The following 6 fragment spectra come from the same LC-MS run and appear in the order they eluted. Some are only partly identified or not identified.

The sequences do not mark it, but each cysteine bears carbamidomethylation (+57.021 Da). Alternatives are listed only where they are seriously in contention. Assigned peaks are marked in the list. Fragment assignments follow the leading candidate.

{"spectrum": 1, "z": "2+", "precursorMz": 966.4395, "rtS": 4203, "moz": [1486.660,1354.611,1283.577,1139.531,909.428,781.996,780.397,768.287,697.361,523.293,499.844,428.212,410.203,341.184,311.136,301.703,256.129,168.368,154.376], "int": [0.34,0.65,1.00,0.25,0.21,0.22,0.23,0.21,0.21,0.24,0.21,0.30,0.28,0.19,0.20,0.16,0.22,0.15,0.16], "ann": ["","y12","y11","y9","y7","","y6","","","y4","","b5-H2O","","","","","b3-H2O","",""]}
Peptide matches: {"SSVTAMAGSTEEEQFTQK at M+1": "probable, 90%"}
Residues the ladder does not order: S1-M6, G8-S9, T10-E11, E13-Q14, F15-K18

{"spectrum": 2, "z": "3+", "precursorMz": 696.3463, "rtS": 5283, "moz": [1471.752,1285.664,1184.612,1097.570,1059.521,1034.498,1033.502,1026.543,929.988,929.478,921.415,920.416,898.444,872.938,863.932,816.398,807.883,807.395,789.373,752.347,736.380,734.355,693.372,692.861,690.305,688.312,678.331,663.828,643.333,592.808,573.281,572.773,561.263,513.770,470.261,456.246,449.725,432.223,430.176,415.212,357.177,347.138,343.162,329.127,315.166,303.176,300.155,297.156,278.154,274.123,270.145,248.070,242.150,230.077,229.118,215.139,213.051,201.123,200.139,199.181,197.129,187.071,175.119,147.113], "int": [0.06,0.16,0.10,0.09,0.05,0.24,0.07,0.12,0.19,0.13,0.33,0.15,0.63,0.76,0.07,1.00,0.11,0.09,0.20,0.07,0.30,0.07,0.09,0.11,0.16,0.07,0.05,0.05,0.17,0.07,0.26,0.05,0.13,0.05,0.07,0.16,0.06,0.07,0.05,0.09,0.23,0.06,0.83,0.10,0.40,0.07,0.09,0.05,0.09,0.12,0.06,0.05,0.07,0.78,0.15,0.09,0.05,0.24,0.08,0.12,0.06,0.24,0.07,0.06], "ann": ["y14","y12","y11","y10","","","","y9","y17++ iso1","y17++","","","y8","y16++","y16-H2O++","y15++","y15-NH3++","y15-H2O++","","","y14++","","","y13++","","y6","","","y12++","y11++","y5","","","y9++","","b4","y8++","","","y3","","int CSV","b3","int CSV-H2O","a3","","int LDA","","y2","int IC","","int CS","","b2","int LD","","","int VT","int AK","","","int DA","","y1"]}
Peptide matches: {"(+43.01)-GEIICSVTSAKPLDASHMK": "probable, 85%"}
Residues the ladder does not order: G1-E2, P12-L13, A15-S16

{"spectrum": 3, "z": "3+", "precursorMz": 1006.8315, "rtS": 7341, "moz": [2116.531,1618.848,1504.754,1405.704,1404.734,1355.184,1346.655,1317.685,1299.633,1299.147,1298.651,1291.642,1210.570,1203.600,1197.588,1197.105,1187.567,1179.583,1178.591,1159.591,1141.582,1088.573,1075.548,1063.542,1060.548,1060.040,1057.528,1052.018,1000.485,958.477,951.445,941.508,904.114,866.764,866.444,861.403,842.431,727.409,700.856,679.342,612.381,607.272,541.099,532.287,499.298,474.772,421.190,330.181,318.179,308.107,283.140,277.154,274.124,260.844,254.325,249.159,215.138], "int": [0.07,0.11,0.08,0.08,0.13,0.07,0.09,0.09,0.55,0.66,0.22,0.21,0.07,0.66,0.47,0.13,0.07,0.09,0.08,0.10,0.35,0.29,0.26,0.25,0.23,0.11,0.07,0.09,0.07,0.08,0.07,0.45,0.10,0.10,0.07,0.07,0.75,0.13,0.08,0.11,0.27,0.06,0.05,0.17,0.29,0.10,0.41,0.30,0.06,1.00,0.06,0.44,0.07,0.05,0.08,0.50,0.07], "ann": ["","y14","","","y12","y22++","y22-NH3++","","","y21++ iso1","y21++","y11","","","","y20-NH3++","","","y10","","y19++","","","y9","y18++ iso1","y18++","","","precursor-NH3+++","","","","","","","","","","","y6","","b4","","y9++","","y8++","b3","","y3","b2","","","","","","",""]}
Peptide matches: {"FCIWQYGEWKDVIIDDRLPTYNGK at M+2": "secure, 99%"}
Residues the ladder does not order: F1-C2, G7-K10, D11-V12, R17-L18, P19-Y21, N22-K24

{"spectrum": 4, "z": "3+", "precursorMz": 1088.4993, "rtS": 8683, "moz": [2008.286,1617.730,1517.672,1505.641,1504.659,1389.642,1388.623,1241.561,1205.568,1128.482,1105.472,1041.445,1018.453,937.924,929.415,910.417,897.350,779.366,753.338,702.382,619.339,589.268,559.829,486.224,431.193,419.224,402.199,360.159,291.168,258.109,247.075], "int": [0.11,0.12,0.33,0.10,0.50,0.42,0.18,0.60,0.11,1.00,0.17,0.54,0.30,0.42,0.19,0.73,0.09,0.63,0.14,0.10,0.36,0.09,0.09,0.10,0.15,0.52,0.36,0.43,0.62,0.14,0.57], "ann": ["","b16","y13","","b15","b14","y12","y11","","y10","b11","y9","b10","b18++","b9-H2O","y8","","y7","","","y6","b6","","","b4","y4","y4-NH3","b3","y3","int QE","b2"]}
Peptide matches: {"DMIASADKDASGNIDLQEFLSMMCTVQSGK at M+1": "secure, 99%"}
Residues the ladder does not order: D1-M2, S5-A6, D7-A10, G12-I14, T25-V26, S28-K30

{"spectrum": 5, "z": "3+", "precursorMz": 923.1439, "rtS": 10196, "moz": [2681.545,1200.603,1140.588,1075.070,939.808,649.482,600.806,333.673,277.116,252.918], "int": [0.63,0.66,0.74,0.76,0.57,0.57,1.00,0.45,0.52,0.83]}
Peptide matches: none found

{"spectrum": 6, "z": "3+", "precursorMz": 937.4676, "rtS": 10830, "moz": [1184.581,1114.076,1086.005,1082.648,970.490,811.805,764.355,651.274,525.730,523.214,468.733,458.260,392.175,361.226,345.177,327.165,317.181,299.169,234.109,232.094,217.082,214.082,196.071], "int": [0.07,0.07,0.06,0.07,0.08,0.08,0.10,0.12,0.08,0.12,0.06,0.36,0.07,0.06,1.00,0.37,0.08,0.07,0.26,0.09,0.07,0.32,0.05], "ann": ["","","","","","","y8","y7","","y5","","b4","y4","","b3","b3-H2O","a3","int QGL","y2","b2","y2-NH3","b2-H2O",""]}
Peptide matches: {"(+43.01)-STLITDGSTPVNLFSTAQGLIGAMGTSQ": "uncertain, 40%"}

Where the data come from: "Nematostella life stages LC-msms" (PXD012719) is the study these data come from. The sample analysed here came from Nematostella vectensis. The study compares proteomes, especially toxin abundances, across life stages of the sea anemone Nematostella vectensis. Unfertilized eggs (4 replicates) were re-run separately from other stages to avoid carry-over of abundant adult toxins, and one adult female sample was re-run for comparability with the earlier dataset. The proteins underwent trypsin digestion. The mass spectrometer used was Q Exactive, with HCD as the fragmentation method.